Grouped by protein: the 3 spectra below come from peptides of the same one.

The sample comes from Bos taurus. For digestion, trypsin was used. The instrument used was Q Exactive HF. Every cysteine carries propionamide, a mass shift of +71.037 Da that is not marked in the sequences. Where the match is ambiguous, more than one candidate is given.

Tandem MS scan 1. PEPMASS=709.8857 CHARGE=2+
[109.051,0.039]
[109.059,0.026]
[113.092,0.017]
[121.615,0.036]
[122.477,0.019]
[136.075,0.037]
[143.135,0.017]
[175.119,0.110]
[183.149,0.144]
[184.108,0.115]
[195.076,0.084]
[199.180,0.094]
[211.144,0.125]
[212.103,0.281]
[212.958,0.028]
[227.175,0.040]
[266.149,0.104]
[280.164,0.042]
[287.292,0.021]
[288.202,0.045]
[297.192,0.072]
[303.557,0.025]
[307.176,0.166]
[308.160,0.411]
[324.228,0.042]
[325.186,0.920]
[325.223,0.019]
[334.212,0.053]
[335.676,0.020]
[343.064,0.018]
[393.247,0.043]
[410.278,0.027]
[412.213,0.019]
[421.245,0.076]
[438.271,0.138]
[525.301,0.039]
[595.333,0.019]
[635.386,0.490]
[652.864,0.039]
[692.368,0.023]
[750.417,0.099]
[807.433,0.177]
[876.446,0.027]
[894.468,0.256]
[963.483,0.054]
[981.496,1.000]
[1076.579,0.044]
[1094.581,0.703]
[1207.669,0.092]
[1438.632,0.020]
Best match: NPIISSGN[Deamidated]SLFLR
Conf.: 99%
Peak annotations: 175.12 is y1+ | 288.20 is y2+ | 635.39 is y5+ | 750.42 is y6+ | 807.43 is y7+ | 894.47 is y8+ | 981.50 is y9+ | 1094.58 is y10+ | 1207.67 is y11+ | 652.86 is y12++ | 212.10 is b2+ | 325.19 is b3+ | 438.27 is b4+ | 525.30 is b5+ | 876.45 is y8-H2O+ | 963.48 is y9-H2O+ | 1076.58 is y10-H2O+ | 595.33 is y11-H2O++ | 195.08 is b2-NH3+ | 307.18 is b3-H2O+ | 308.16 is b3-NH3+ | 421.25 is b4-NH3+ | 184.11 is a2+ | 297.19 is a3+ | 410.28 is a4+ | 183.15 is internal PI-CO | 199.18 is internal II-CO | 211.14 is internal PI | 227.18 is internal II | 324.23 is internal PII

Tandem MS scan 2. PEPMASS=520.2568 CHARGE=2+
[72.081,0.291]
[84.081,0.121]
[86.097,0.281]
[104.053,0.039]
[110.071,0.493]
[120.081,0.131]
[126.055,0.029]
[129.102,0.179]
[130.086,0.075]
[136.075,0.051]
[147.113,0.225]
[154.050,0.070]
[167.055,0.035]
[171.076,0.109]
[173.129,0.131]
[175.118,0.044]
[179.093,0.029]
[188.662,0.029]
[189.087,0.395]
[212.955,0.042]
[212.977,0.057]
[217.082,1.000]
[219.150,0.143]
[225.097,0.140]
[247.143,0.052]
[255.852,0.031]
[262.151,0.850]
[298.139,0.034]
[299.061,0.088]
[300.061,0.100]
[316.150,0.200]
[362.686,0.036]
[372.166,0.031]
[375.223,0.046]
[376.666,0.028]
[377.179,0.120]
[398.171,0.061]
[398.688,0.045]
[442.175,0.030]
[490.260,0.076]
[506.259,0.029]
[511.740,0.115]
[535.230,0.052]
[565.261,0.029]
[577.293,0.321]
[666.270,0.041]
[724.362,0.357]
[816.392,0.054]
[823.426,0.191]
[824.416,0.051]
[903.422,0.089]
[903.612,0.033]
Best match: SEVFSIN[Deamidated]SR
Conf.: 99%
Peak annotations: 175.12 is y1+ | 262.15 is y2+ | 377.18 is y3+ | 490.26 is y4+ | 577.29 is y5+ | 724.36 is y6+ | 362.69 is y6++ | 823.43 is y7+ | 217.08 is b2+ | 316.15 is b3+ | 298.14 is b3-H2O+ | 189.09 is a2+ | 511.74 is precursor-NH3++ | 219.15 is internal VF-CO | 247.14 is internal VF | 72.08 is imm V | 86.10 is imm L/I | 120.08 is imm F

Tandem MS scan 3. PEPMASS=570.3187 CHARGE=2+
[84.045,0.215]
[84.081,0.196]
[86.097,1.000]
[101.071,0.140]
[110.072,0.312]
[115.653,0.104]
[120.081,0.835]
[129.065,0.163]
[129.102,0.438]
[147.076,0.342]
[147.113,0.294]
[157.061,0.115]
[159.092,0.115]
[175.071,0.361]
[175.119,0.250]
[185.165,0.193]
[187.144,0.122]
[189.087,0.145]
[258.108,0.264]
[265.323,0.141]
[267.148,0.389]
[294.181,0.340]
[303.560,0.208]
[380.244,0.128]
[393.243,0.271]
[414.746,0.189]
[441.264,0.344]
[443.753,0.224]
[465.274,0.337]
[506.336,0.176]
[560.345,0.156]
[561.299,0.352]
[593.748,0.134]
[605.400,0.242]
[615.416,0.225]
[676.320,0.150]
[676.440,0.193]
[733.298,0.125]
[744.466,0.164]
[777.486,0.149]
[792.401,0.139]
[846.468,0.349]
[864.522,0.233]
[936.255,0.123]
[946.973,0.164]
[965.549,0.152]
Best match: SSTSTAVIVFK
Conf.: 99%
Peak annotations: 147.11 is y1+ | 294.18 is y2+ | 393.24 is y3+ | 506.34 is y4+ | 605.40 is y5+ | 676.44 is y6+ | 777.49 is y7+ | 864.52 is y8+ | 965.55 is y9+ | 175.07 is b2+ | 846.47 is b9+ | 129.10 is y1-H2O+ | 380.24 is y7-H2O++ | 157.06 is b2-H2O+ | 258.11 is b3-H2O+ | 147.08 is a2+ | 189.09 is internal ST | 84.08 is imm K-NH3 | 86.10 is imm L/I | 120.08 is imm F

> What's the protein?
Cubilin (CUBN, F1MKV7).